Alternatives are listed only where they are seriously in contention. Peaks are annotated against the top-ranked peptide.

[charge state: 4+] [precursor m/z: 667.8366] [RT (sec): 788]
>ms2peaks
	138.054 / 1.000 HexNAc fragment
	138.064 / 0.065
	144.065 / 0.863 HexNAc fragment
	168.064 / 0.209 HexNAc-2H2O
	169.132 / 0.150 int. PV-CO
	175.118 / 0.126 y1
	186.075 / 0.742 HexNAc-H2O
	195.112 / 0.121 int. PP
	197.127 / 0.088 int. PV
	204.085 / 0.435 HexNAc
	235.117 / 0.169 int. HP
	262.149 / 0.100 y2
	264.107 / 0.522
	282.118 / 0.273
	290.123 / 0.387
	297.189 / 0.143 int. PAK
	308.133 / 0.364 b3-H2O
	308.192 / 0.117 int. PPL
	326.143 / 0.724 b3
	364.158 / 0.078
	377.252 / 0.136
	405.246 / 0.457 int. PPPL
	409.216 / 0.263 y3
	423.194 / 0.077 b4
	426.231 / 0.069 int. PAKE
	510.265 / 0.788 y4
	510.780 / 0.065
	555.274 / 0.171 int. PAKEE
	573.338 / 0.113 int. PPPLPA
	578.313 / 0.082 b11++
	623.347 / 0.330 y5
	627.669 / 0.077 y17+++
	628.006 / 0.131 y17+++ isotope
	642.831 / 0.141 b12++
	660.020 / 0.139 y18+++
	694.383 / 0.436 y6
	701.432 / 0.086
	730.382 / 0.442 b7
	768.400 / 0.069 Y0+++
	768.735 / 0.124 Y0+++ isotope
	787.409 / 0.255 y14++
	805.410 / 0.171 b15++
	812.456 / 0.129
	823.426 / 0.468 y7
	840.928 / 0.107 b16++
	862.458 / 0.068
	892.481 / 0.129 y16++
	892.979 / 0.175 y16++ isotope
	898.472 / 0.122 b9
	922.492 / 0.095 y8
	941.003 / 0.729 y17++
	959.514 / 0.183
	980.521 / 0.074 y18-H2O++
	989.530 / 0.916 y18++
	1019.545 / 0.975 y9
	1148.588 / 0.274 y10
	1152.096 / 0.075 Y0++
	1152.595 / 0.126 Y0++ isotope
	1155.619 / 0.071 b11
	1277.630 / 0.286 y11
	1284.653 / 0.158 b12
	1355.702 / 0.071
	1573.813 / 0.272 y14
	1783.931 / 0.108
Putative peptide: STHPPPLPAKEEPVEALTFSR with O-linked sugar of composition HexNAc1Hex1 (+365.132 Da); the site is not settled, probability 0.90
Observed mass: 2667.317 Da

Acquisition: Species sampled: Homo sapiens. Sample conditions: strain: HEK293T; material: recombinant protein purified from conditioned medium; genotype: wild type; protein: LTBP1. The protease here was trypsin. These are HCD spectra acquired on Q Exactive.